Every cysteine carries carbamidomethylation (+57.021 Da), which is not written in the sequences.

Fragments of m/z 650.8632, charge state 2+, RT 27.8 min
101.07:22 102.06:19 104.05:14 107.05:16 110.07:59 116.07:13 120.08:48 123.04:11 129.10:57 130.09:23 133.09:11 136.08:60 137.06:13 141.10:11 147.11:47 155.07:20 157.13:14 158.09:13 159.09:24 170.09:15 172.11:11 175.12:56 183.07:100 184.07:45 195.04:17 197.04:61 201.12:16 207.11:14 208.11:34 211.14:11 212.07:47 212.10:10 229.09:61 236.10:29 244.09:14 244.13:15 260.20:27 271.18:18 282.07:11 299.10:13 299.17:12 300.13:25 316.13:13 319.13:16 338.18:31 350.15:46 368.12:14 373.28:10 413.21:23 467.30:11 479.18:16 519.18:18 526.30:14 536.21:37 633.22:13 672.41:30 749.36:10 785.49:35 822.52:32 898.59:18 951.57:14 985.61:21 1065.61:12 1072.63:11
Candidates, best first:
1. NNSSLLNNAIIK, 99%
Modified residues: none
Elemental formula: C55H97N17O19
Calculated mass: 1299.7147 Da
Precursor error: -2.2 ppm
Cleavages seen: 7 of 11
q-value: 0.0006
Neutral mass: 1299.712 Da
Labelled peaks: 129.10: y1-H2O; 130.09: y1-NH3; 147.11: y1; 212.07: b2-NH3; 229.09: b2; 260.20: y2; 299.10: b3-NH3; 299.17: int(NAI); 300.13: int(NNA); 316.13: b3; 373.28: y3; 413.21: int(LNNA); 672.41: y6; 785.49: y7; 985.61: y9; 1072.63: y10

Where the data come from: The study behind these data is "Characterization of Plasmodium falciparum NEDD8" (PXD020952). The biological source of the sample is Plasmodium falciparum D10. Conditions of this sample: strain: D10; material: asexual erythrocytic stage parasites (saponin-isolated); genotype: expressing HA-tagged PfNEDD8; treatment: anti-HA immunoprecipitation; medium: RPMI1640-albumax in human erythrocytes; time: asynchronous culture; extract: anti-HA immunoprecipitate, in-gel trypsin digest. Proteolysis was carried out with trypsin. Peptides were fragmented with HCD and the spectra were recorded on Q Exactive HF.